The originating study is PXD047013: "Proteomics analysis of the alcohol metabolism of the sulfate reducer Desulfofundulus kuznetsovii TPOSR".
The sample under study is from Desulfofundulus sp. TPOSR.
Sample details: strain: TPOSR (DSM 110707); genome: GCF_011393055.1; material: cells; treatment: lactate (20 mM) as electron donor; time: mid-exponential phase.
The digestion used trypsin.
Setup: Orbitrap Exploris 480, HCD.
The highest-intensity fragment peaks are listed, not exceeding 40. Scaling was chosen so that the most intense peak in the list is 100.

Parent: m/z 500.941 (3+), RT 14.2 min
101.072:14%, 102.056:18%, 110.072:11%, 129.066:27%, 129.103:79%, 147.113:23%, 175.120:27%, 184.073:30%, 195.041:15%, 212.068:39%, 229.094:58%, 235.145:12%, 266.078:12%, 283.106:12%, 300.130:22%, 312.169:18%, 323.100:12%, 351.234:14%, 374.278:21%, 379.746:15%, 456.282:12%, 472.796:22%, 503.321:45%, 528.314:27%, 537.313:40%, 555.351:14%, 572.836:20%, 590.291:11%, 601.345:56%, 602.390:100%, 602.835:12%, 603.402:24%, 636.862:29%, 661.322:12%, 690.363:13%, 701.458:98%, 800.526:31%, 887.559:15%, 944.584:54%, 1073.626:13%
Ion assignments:
101.072	int(AG-CO)
102.056	imm. E
129.066	int(AG)
129.103	y1-H2O
147.113	y1
212.068	b2-NH3
229.094	b2
283.106	b3-NH3
300.130	b3
351.234	y6 2+
374.278	y3
456.282	int(VVEK)
472.796	y9 2+
503.321	y4
528.314	y10-H2O 2+
537.313	y10 2+
572.836	y11 2+
601.345	y12 2+
602.390	y5
636.862	y13 2+
701.458	y6
800.526	y7
887.559	y8
944.584	y9
1073.626	y10
First choice: NNAGAEGSVVVEKVK, almost certain, 99%
Modifications: none
Formula: C63H109N19O23
Bonds covered: 12 of 14
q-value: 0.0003
Neutral mass: 1499.801 Da
Cleavage: one end was not made by the enzyme